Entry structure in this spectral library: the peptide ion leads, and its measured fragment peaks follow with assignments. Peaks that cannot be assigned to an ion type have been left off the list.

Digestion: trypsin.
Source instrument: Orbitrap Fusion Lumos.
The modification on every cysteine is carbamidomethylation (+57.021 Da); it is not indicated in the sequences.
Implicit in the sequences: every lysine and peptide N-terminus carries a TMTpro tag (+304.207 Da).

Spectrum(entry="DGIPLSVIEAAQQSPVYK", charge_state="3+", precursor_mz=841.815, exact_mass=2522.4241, peaks=[(1498.847, 23, "b12"), (1370.786, 55, "b11"), (1299.750, 74, "b10"), (1228.709, 102, "b9"), (1224.690, 23, "y8"), (1153.652, 23, "y7"), (1136.624, 35, "y7-17"), (1099.666, 107, "b8"), (1025.593, 91, "y6"), (1008.572, 67, "y6-17"), (1007.583, 30, "y6-18"), (986.582, 333, "b7"), (968.574, 144, "b7-18"), (897.535, 381, "y5"), (887.515, 209, "b6"), (869.503, 328, "b6-18"), (810.503, 780, "y4"), (800.482, 206, "b5"), (713.451, 83, "y3"), (687.401, 25, "b4"), (639.370, 77, "int. PLSVIE"), (614.383, 490, "y2"), (590.346, 999, "b3"), (568.324, 26, "y7-18^2+"), (562.351, 134, "a3"), (477.262, 84, "b2"), (451.320, 397, "y1"), (405.755, 80, "y4^2+"), (344.156, 34, "int. QQS"), (342.203, 23, "int. VIE"), (328.161, 27, "int. AQQ"), (314.171, 68, "int. IEA"), (305.214, 62, "tag ion"), (298.175, 67, "int. PLS"), (280.165, 220, "int. PLS-18"), (257.123, 39, "int. QQ"), (243.134, 94, "int. IE"), (216.097, 29, "int. QS"), (200.102, 47, "int. AQ")])
Assignment confidence: very high

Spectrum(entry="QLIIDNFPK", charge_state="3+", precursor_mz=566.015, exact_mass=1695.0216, peaks=[(1001.594, 166, "b6"), (984.567, 13, "b6-17"), (973.600, 28, "a6"), (907.482, 35, "y5-17"), (887.551, 197, "b5"), (809.489, 12, "y4"), (772.523, 111, "b4"), (744.530, 13, "a4"), (695.447, 34, "y3"), (659.440, 618, "b3"), (631.449, 66, "a3"), (548.372, 999, "y2"), (546.357, 739, "b2"), (518.362, 55, "a2"), (451.320, 374, "y1"), (433.273, 361, "b1"), (405.277, 25, "a1"), (377.145, 13, "int. DNF"), (348.224, 12, "y3^2+"), (343.160, 55, "int. IDN"), (342.203, 13, "int. IID"), (305.213, 56, "tag ion"), (274.690, 277, "y2^2+"), (230.077, 48, "int. DN"), (229.118, 56, "int. ID"), (120.080, 217, "imm F")])
Assignment confidence: very high

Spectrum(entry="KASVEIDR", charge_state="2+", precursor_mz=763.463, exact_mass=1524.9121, peaks=[(1351.802, 846, "b7"), (1123.704, 170, "b5"), (808.550, 148, "b2"), (789.412, 284, "y7"), (754.949, 931, "prec-17^2+"), (754.462, 492, "prec-18^2+"), (737.518, 322, "b1"), (718.378, 133, "y6"), (676.406, 432, "b7^2+"), (631.345, 116, "y5"), (618.894, 125, "b6^2+"), (562.352, 343, "b5^2+"), (403.229, 404, "y3"), (305.215, 140, "tag ion"), (175.119, 999, "y1")])
Assignment confidence: very high